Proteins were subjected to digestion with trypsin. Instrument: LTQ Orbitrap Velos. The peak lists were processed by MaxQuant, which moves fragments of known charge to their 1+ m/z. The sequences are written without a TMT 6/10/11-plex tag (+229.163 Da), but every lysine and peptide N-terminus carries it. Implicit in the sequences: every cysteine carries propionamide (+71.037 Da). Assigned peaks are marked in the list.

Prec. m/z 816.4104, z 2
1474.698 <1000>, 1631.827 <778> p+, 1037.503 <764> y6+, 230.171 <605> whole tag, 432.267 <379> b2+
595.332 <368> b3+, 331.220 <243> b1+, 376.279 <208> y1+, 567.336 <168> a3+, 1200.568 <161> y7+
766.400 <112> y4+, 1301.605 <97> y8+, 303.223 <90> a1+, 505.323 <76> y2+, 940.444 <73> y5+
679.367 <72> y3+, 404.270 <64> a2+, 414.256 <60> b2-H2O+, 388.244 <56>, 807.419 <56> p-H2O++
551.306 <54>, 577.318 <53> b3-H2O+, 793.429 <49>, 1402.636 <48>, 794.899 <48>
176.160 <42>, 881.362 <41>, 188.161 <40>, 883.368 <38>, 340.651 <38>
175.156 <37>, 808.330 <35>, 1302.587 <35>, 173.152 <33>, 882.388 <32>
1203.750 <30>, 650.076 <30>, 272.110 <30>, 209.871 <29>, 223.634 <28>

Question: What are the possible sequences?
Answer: TTYPCSCEK - very strong

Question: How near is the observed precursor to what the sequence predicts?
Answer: The error is -2.3 ppm relative to the theoretical m/z of 816.4123.

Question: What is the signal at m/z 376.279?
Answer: The ion y1+ accounts for m/z 376.279: the last residue (K), charge 1+.

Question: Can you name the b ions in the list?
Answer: b1, b2 and b3.

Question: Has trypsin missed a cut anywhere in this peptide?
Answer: None present.